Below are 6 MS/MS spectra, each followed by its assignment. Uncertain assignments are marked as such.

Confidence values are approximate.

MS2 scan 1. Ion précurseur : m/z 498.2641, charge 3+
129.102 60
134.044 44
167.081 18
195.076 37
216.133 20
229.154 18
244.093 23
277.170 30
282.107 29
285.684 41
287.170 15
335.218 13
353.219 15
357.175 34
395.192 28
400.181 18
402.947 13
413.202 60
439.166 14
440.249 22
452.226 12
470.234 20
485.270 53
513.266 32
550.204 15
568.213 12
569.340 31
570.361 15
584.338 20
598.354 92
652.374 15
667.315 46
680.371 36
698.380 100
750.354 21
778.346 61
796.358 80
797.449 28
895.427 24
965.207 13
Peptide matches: no confident match

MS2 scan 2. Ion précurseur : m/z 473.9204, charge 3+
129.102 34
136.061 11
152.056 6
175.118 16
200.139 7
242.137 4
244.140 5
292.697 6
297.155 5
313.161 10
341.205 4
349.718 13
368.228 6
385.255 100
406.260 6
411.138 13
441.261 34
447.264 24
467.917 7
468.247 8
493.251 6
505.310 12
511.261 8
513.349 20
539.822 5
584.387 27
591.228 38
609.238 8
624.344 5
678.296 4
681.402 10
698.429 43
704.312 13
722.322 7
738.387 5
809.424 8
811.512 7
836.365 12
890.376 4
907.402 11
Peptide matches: {"SRS[+79.9663]PTINAKPIR": "99%"}
Precursor mass error: -0.1 ppm; Share of listed intensity explained: 84%; Bonds covered: 8 of 11
Peak identities: y3 = 385.255, y6 = 698.429, b5-H2O = 591.228, parent-H3PO4+++ = 441.261, y5 = 584.387, y4 = 513.349, y1 = 175.118, b3 = 411.138, b6-H2O = 704.312, y6++ = 349.718, y9++ = 505.310, b7 = 836.365, b8 = 907.402, b3-H3PO4 = 313.161, y6-NH3 = 681.402, b5-H3PO4 = 511.261, b5 = 609.238, b8-H3PO4 = 809.424, parent-NH3+++ = 468.247, y7 = 811.512, parent-H2O+++ = 467.917, b6 = 722.322, AK internal = 200.139, y3-NH3 = 368.228, y7++ = 406.260, y5++ = 292.697, b7-H3PO4 = 738.387, b2 = 244.140, b6-H3PO4 = 624.344, y10-H3PO4++ = 539.822, y6-NH3++ = 341.205, b8-NH3 = 890.376

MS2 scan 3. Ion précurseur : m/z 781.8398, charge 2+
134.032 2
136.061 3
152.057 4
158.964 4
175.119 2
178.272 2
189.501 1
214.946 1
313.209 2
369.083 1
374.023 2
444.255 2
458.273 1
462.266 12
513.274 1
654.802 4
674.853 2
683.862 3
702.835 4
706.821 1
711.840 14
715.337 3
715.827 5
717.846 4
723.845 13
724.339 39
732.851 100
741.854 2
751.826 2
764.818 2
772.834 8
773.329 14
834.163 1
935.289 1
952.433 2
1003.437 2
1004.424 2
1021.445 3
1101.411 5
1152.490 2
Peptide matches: not identified

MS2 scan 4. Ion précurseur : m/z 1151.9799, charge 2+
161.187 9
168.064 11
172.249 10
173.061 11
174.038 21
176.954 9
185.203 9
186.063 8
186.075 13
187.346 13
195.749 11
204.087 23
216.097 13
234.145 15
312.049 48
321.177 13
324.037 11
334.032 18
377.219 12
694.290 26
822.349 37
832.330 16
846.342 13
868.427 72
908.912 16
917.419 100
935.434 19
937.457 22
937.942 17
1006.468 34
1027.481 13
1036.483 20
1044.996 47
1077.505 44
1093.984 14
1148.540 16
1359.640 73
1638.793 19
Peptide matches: {"NTSS[+79.9663]PPIS[+79.9663]PNAAAIQEEDSSK": "75%", "NTS[+79.9663]SPPIS[+79.9663]PNAAAIQEEDSSK": "20%"}
The doubt is over which residue is modified.
Peak identities for the leading candidate: y17++ = 917.419, y13 = 1359.640, y17-H3PO4++ = 868.427, y10 = 1077.505, y7 = 822.349, y9 = 1006.468, y6 = 694.290, y8 = 935.434, y16-H3PO4 = 1638.793, y11 = 1148.540, y17-NH3++ = 908.912, y2 = 234.145, b8-H3PO4 = 846.342, b2 = 216.097, y3 = 321.177

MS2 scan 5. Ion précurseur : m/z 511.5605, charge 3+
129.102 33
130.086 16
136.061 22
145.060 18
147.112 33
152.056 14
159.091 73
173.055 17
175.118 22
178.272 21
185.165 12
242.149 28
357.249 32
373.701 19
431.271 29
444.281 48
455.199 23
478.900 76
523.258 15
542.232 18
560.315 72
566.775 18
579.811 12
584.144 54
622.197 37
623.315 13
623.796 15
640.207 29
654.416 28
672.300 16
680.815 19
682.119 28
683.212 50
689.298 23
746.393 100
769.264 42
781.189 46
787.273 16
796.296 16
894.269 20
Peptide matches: {"RDS[+79.9663]NSFWEQKR": "95%"}
Precursor mass error: +1.8 ppm; Share of listed intensity explained: 47%; Bonds covered: 5 of 10
Peak identities: y5 = 746.393, parent-H3PO4+++ = 478.900, immonium W = 159.091, y4 = 560.315, b6-H2O = 769.264, b5-H2O = 622.197, b5 = 640.207, y3 = 431.271, b4-H3PO4 = 455.199, b6-H3PO4 = 689.298, y1 = 175.118, y5++ = 373.701, b5-H3PO4 = 542.232, b6 = 787.273

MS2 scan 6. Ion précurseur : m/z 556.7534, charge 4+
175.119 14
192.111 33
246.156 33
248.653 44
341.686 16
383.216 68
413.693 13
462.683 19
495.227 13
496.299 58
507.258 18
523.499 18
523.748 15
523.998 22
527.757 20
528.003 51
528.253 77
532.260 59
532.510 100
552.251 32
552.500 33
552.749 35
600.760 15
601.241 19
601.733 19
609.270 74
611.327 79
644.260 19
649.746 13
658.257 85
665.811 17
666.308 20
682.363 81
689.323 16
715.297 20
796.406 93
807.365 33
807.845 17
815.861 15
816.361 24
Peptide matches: {"RTSS[+79.9663]TSSHYNNINADLHAR": "20%", "RTS[+79.9663]STSSHYNNINADLHAR": "20%", "RTSSTSS[+79.9663]HYNNINADLHAR": "15%", "RTSSTS[+79.9663]SHYNNINADLHAR": "15%"}
The doubt is over which residue is modified.
Peak identities for the leading candidate: parent-H3PO4++++ M+1 = 532.510, y7 = 796.406, b11++ = 658.257, y6 = 682.363, y5 = 611.327, b11-H3PO4++ = 609.270, y3 = 383.216, parent-H3PO4++++ = 532.260, y4 = 496.299, y4++ = 248.653, parent-NH3++++ M+1 = 552.749, parent-NH3++++ = 552.500, y3++ = 192.111, y2 = 246.156, parent-H2O++++ = 552.251, b15-H3PO4++ M+1 = 816.361, b12-H3PO4++ M+1 = 666.308, b8++ = 462.683, b10++ M+1 = 601.733, b10++ = 601.241, b12-H3PO4++ = 665.811, b7-H3PO4 = 689.323, y6++ = 341.686, b15-H3PO4++ = 815.861, y1 = 175.119, b9-H3PO4++ = 495.227, b8-H3PO4++ = 413.693, b11-NH3++ = 649.746

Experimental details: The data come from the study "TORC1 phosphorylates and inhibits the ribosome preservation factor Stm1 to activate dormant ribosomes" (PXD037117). Organisms in this study: Saccharomyces cerevisiae and Homo sapiens. The study asks how TORC1 controls dormant ribosomes held by the preservation factor Stm1 under rapamycin or nitrogen starvation, and whether TORC1 phosphorylates Stm1 on re-feeding; the mammalian ortholog SERBP1 is also studied. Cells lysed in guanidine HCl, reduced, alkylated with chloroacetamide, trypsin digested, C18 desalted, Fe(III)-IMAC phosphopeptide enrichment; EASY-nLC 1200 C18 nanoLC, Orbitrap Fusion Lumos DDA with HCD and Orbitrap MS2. The spectra were recorded on Orbitrap Fusion Lumos.